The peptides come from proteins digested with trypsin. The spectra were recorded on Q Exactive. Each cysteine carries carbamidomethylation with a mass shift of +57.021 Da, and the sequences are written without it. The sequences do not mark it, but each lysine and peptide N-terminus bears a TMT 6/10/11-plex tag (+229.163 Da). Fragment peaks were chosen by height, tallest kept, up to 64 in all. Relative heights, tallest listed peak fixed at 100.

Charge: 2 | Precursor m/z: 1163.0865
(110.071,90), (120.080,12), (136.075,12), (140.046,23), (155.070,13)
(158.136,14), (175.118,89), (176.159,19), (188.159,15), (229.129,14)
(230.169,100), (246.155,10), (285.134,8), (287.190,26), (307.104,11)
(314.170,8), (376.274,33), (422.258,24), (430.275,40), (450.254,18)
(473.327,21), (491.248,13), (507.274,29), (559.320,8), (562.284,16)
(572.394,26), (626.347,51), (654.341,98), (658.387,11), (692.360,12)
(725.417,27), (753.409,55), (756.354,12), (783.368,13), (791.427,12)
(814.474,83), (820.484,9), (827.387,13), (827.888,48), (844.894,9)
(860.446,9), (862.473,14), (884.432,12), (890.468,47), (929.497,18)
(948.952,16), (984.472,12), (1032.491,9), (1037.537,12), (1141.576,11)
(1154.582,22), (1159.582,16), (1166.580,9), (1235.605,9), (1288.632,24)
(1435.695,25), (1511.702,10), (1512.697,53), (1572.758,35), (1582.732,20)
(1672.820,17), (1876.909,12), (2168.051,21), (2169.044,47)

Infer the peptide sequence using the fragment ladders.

The precursor at m/z 1163.0865 with charge 2+ has a neutral mass of 2324.158 Da.

y ladder, read from the C-terminal end, beginning with water plus a proton (19.018):
y1 175.118: +156.100 = R
y2 246.155: +71.037 = A
y4 430.275: +184.120 = a gap that fits A + L/I (order open)
y5 559.320: +129.045 = E
y ion 814.474: +255.154 = a gap that fits R + V (order open)
y ion 929.497: +115.023 = D
y ion 1159.582: +230.085 = a gap that fits E + T (order open)
y ion 1288.632: +129.050 = E
y ion 1435.695: +147.063 = F
y ion 1572.758: +137.063 = H
Gap from the last y ion to MH+: 752.41 = a gap that this step does not resolve

b series (read from the N-terminus; start 1.007, a proton):
b1 287.190: +286.183 = G with the terminal +229.16
b2 450.254: +163.064 = Y
b3 507.274: +57.020 = G
b4 654.341: +147.067 = F
b5 753.409: +99.068 = V
b6 890.468: +137.059 = H
b7 1037.537: +147.069 = F
b8 1166.580: +129.043 = E
b ion 1511.702: +345.122 = a gap that this step does not resolve
b ion 1582.732: +71.030 = A

b 1582.732 plus y 559.320 differs from the neutral mass plus two protons by 184.12 = a gap that fits A + L/I (order open)

Combined: GYGFVHFE[gap 230.085]DA[gap 184.12]E[gap 184.120]AR. These steps give only the mass of each gap.

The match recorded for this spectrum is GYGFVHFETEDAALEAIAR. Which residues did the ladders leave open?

Gap 230.085 -> TE (230.090)
Gap 184.12 -> AL (184.121)
Gap 184.120 -> AI (184.121)
Its calculated mass is 2324.164 Da, and the precursor gives 2324.158.

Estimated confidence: 99%
Fragment assignments: 110.071 [immonium H], 120.080 [immonium F], 136.075 [immonium Y], 175.118 [y1+], 229.129 [y2-NH3+], 230.169 [cleaved tag], 246.155 [y2+], 285.134 [int(HF)], 287.190 [b1+], 314.170 [int(ALE)], 422.258 [a2+], 430.275 [y4+], 450.254 [b2+], 507.274 [b3+], 559.320 [y5+], 626.347 [a4+], 654.341 [b4+], 725.417 [a5+], 753.409 [b5+], 756.354 [b11++], 814.474 [y8+], 827.387 [b13++], 862.473 [a6+], 890.468 [b6+], 929.497 [y9+], 1037.537 [b7+], 1141.576 [y11-H2O+], 1159.582 [y11+], 1166.580 [b8+], 1288.632 [y12+], 1435.695 [y13+], 1511.702 [b11+], 1572.758 [y14+], 1582.732 [b12+]